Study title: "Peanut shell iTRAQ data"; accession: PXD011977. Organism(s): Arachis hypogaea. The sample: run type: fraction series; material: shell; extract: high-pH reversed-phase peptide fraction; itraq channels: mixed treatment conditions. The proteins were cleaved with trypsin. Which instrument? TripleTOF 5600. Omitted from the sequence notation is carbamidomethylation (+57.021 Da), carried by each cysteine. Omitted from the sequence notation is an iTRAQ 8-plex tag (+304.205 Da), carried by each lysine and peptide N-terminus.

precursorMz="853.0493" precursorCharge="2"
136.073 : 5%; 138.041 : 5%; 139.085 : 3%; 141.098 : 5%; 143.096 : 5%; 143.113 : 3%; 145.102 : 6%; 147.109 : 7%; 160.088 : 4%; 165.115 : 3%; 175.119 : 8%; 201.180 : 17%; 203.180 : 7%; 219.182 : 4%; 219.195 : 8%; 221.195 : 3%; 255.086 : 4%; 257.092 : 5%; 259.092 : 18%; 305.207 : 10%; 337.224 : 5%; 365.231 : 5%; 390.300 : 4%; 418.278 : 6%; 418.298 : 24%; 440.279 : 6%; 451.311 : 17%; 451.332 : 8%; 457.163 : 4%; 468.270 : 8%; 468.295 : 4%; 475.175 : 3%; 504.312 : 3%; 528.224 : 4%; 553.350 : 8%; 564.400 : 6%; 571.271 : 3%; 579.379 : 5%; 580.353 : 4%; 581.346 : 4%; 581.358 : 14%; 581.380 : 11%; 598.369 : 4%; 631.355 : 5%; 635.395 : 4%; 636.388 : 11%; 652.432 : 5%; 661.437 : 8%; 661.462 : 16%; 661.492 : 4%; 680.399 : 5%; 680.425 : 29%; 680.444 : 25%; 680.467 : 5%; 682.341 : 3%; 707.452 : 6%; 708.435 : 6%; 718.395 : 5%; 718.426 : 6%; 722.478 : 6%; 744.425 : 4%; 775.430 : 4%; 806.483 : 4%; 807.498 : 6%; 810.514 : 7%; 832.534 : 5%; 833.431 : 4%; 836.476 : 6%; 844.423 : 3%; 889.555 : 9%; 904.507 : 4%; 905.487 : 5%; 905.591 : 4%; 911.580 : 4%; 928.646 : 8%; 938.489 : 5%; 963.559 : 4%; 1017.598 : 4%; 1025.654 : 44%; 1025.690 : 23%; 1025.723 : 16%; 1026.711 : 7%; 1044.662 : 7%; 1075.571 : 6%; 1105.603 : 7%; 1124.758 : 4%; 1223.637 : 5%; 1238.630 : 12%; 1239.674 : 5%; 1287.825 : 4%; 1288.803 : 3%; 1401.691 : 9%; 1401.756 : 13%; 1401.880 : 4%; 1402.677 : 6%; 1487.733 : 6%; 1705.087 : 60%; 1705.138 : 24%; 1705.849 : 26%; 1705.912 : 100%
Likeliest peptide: IYVPPGIPLK
Reliability: probable
Molecular formula: C69[13C]14H137N17[15N]2O18
Calculated monoisotopic mass: 1704.0799 Da
Matched intensity: 25%
Bond coverage: 6 of 9
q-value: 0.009
Order taken from the database: P4-I7
Identified fragments:
Y immonium: 136.073
a1: 390.300
b1: 418.298
y1: 451.311
y2: 564.400
b2: 581.358
a3: 652.432
y3: 661.462
b3: 680.425
y6-NH3: 911.580
y7: 1025.654
prec: 1705.087